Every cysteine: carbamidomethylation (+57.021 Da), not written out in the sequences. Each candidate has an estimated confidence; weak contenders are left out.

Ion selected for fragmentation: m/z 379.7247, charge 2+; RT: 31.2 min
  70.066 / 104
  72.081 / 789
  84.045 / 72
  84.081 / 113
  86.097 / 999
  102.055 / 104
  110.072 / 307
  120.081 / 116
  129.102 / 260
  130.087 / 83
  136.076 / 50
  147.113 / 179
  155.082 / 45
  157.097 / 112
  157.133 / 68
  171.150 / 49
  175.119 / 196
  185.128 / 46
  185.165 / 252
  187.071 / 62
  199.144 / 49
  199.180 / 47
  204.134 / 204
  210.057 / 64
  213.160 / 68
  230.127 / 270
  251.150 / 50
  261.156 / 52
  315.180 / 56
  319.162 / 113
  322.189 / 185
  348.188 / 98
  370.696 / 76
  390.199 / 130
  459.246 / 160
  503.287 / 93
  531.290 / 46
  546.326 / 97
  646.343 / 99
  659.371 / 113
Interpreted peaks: y1 +K at 147.113; y2 +G at 204.134; y3 +D at 319.162; y4 +A at 390.199; y5 +L at 503.287; y7 +GV at 659.371; b2 +VG at 157.097; y1-NH3 at 130.087; a2 at 129.102; LA-CO internal at 157.133; LA internal at 185.128; VL-CO internal at 185.165; AD internal at 187.071; VL internal at 213.160; imm V at 72.081; imm K-NH3 at 84.081; imm L/I at 86.097
Ranked matches:
1. VGVLADGK - confident
Chemical formula: C33H59N9O11; Theoretical neutral mass: 757.4334 Da; Error: +1.9 ppm; Intensity explained: 61%; Bonds covered: 7 of 7; From protein: Calponin-homology (CH) domain-containing protein (fln-1, U4PBJ9); Position in protein: 616-623; Protein's organism: Caenorhabditis elegans

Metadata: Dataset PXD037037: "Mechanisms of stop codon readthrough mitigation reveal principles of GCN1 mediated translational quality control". Species in the dataset: Caenorhabditis elegans and Homo sapiens. Proteins were cut into peptides with trypsin. Mass spectrometer Q Exactive HF, fragmentation HCD.